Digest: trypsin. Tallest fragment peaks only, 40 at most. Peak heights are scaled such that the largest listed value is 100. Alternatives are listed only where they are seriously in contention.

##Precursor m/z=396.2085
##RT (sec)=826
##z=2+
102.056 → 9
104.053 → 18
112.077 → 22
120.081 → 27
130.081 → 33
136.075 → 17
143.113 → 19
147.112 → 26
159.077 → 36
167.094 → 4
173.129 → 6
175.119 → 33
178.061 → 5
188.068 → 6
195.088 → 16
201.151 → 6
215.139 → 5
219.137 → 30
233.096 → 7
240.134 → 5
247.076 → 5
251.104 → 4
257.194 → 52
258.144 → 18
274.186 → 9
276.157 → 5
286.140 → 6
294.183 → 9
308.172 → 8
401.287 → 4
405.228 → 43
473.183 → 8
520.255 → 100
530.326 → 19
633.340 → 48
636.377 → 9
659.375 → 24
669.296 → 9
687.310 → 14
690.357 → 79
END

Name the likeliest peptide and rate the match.
TGLN(deam)MVR, 99%

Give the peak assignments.
104.053 (immonium M) | 159.077 (b2) | 175.119 (y1) | 247.076 (N(deam)M internal) | 274.186 (y2) | 286.140 (GLN(deam) internal) | 405.228 (y3) | 520.255 (y4) | 633.340 (y5) | 690.357 (y6)